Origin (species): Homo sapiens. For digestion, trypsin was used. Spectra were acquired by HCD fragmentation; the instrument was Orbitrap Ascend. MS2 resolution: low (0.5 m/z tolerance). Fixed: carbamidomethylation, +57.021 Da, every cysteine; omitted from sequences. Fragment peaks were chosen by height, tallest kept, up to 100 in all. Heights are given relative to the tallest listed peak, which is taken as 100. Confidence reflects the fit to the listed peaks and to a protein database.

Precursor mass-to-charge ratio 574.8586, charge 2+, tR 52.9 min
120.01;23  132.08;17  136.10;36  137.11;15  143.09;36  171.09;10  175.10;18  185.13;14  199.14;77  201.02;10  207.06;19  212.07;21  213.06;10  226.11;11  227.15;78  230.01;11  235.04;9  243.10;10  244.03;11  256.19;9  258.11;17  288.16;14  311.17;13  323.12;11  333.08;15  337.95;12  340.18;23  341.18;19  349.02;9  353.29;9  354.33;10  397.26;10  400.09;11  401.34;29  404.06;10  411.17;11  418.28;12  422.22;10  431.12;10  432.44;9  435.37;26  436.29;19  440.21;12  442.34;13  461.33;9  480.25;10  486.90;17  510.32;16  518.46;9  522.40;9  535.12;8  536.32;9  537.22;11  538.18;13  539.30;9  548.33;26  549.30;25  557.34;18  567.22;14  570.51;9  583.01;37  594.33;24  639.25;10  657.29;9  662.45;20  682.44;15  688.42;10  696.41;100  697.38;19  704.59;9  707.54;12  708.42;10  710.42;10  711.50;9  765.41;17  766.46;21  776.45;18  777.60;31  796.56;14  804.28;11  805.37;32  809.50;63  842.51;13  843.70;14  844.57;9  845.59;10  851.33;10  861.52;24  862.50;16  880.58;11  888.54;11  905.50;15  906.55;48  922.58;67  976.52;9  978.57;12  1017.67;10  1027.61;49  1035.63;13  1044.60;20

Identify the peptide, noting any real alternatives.
ILLLGEAQVGK(+8.01) (secure, 99%)

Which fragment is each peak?
y7 = 696.41 | b2 = 227.15 | a2 = 199.14 | y9 = 922.58 | y8 = 809.50 | b4-H2O = 435.37 | b3 = 340.18 | y2 = 212.07 | y7 13C = 697.38 | y5 = 510.32 | y9-NH3 = 905.50 | y3 = 311.17 | y10 = 1035.63 | b7 = 710.42 | y10-H2O = 1017.67 | y4-NH3 = 422.22 | y10++ = 518.46

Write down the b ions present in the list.
b2, b3 and b7.